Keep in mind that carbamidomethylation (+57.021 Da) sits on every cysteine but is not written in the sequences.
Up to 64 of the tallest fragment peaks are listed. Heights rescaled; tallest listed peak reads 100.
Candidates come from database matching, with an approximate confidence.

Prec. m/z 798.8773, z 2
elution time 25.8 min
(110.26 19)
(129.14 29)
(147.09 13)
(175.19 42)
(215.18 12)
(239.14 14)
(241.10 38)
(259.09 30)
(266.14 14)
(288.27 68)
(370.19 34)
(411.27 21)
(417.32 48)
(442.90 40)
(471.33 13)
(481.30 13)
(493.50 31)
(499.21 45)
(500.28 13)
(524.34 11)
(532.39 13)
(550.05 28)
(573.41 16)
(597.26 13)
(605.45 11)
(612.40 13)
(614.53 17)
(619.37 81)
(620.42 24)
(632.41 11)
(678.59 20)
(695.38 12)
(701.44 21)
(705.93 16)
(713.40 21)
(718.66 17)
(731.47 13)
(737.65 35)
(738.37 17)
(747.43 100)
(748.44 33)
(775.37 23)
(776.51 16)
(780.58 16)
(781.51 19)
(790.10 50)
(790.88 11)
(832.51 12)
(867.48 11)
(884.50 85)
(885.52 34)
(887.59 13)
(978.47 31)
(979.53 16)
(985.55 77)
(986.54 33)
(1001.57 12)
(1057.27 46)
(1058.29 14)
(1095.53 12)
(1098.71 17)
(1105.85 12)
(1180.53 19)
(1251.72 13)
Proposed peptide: [Gln->pyro-Glu]-QEEELTHKSDELR
Confidence: 99%
Runners-up: none
PTMs: cyclisation to pyroglutamate on the N-terminus; Chemical formula: C66H105N19O27; Error: -1.7 ppm; Explained intensity: 66%; Cleavages seen: 11 of 12; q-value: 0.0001; Protein: Uncharacterized protein (A0A913XA20); Protein positions: 846-858; Precursor neutral mass: 1595.740 Da
Peak labels:
175.19 → y1
288.27 → y2
417.32 → y3
532.39 → y4
619.37 → y5
747.43 → y6
884.50 → y7
442.90 → y7++
985.55 → y8
493.50 → y8++
1098.71 → y9
550.05 → y9++
614.53 → y10++
241.10 → b2
370.19 → b3
499.21 → b4
612.40 → b5
713.40 → b6
978.47 → b8
1180.53 → b10
867.48 → y7-NH3
481.30 → b4-H2O
695.38 → b6-H2O
790.10 → precursor-H2O++
110.26 → imm H
500.28 → b4 M+1
620.42 → y5 M+1
748.44 → y6 M+1
885.52 → y7 M+1
979.53 → b8 M+1
986.54 → y8 M+1

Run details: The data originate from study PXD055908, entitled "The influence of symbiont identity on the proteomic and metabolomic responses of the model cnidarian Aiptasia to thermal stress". Taxon: Exaiptasia diaphana. The study asks how the identity of the dinoflagellate symbiont (native Breviolum minutum versus non-native Symbiodinium microadriaticum or Durusdinium trenchii) shapes the host proteome and metabolome response of the anemone Aiptasia to heat stress. Inoculated anemones were kept at control temperature or ramped to 32 °C, with 5 replicate jars per symbiont and temperature, and the host fraction was analysed. Proteins were proteolysed with trypsin. The instrument in this experiment was Orbitrap Fusion Lumos; ions were fragmented by HCD. Fragment tolerance: 0.5 m/z.